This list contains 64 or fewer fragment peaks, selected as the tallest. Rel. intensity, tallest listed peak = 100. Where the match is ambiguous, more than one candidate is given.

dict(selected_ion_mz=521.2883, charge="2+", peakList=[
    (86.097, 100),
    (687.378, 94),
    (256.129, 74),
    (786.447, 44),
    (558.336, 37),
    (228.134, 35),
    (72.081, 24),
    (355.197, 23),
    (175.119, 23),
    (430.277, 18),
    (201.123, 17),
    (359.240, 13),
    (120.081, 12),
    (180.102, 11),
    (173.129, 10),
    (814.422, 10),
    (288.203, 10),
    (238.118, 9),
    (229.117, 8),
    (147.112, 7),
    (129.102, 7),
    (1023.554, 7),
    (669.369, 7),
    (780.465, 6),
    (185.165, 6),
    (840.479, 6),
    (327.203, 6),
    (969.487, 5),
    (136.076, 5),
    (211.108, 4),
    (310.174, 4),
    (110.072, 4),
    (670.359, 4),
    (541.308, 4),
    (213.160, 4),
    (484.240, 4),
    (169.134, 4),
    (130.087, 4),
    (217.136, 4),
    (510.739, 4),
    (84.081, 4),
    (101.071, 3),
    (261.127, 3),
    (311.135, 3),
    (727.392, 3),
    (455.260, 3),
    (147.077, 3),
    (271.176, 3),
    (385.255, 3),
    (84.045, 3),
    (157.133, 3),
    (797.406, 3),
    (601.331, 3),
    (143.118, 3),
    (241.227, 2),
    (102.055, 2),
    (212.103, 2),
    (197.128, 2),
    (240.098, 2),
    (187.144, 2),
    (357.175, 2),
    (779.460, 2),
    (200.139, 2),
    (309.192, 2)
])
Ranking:
  (+27.99)-NIVEQAAIR (confidence 90%)
Calculated mass: 1040.5615 Da
Explained intensity: 78%
Bonds covered: 7 of 8
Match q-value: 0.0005
Labelled peaks:
72.081,imm V
84.045,imm E-H2O
86.097,imm L/I
101.071,imm Q
102.055,imm E
175.119,y1
185.165,int(IV-CO)
201.123,int(VE-CO)
211.108,int(VE-H2O)
213.160,int(IV)
228.134,a2
229.117,int(VE)
238.118,b2-H2O
256.129,b2
271.176,y2-NH3
288.203,y2
327.203,a3
355.197,b3
357.175,int(VEQ)
359.240,y3
430.277,y4
484.240,b4
541.308,y5-NH3
558.336,y5
669.369,y6-H2O
687.378,y6
786.447,y7

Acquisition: Species sampled: Arabidopsis thaliana. Sample conditions: strain: Col-0; material: root; treatment: biotin 150 µM, 1 h; extract: streptavidin pull-down of biotinylated proteins. Cleaved with trypsin. Instrument = Q Exactive HF. The software merged each recognised isotope cluster into one peak at charge 1.